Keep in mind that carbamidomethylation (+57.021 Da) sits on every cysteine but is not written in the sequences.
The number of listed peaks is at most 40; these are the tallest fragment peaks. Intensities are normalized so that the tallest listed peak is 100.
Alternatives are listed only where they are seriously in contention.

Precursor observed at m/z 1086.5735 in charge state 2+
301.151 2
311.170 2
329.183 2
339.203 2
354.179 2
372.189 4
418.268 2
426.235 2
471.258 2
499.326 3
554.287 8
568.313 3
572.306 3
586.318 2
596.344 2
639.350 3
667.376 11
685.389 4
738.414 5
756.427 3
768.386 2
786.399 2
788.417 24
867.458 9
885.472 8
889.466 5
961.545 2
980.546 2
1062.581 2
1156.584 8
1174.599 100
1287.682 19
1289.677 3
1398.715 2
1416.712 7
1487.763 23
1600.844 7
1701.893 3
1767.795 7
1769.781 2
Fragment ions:
m/z 301.151: internal TQA
m/z 311.170: b3-H2O
m/z 329.183: b3
m/z 372.189: internal TQAA
m/z 418.268: y4
m/z 471.258: b5
m/z 572.306: b6
m/z 667.376: b7-H2O
m/z 685.389: b7
m/z 738.414: b8-H2O
m/z 756.427: b8
m/z 788.417: y8
m/z 867.458: b9-H2O
m/z 885.472: b9
m/z 889.466: y9
m/z 980.546: b10-H2O
m/z 1156.584: y12-H2O
m/z 1174.599: y12
m/z 1287.682: y13
m/z 1398.715: y14-H2O
m/z 1487.763: y15
m/z 1600.844: y16
m/z 1701.893: y17
Interpretation: VTQAATLAEIPTSTPASDALSK
How sure: 0.90
Could also be: none
Chemical formula: C93H158N24O35 | Theoretical neutral mass: 2171.1321 Da | Intensity explained: 82% | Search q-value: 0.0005 | Observed mass: 2171.132 Da

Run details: The sample derives from Enterobacter cloacae. Sample details: strain: ATCC 23355; material: cell lysate; extract: streptavidin enrichment of click-labelled proteins. Protease used: trypsin. Instrument = Q Exactive Plus. Fragment m/z values are singly charged equivalents where a charge could be assigned, and as recorded otherwise.